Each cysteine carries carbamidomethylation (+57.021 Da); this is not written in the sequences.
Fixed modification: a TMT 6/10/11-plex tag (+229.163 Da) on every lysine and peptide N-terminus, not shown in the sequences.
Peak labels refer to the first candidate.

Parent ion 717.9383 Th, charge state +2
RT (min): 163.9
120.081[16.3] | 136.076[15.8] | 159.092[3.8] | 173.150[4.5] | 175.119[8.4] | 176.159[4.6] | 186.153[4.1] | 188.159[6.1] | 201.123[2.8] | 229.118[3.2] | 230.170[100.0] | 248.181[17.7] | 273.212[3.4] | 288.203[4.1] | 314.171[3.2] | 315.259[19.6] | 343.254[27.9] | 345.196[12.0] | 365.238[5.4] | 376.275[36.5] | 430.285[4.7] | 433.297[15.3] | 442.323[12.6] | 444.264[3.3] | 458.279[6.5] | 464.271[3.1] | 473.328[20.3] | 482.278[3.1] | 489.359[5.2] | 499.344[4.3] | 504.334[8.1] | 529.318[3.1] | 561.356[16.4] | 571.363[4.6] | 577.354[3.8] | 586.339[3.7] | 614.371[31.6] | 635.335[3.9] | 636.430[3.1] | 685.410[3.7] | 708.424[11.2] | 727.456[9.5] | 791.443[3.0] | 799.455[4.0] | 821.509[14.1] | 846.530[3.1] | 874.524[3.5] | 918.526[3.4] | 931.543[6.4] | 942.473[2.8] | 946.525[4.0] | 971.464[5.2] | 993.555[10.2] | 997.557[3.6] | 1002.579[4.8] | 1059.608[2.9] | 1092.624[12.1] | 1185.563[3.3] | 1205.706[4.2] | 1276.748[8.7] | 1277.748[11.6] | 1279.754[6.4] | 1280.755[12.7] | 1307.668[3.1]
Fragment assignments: 120.081 is immonium F, 201.123 is int DL-CO, 229.118 is int DL, 230.170 is tag ion, 315.259 is a1, 343.254 is b1, 376.275 is y1, 433.297 is y2, 442.323 is b2, 499.344 is b3, 504.334 is y3, 561.356 is y4, 614.371 is b4, 708.424 is y5, 727.456 is b5, 821.509 is y6, 846.530 is a6, 874.524 is b6, 918.526 is y7-H2O, 931.543 is b7, 993.555 is y8, 1002.579 is b8, 1059.608 is b9, 1092.624 is y9
Candidates, best first:
  IVGDLFGAGK, probability 0.99
Error: -1.9 ppm
Bonds covered: 9 of 9
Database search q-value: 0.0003
From protein: Methionine synthase (MTR, Q99707)
Taxon: Homo sapiens
Order not shown by the fragments: none

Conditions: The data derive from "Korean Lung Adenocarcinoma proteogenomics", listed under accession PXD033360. The sample originates from Homo sapiens. Sample details: material: lung tissue; clinical group: never-smoker lung adenocarcinoma without EGFR or ALK alteration; extract: tryptic peptides, high-pH reversed-phase fraction, global proteome; fraction: 22. Proteins were subjected to digestion with trypsin. Instrument and fragmentation method: Q Exactive, HCD.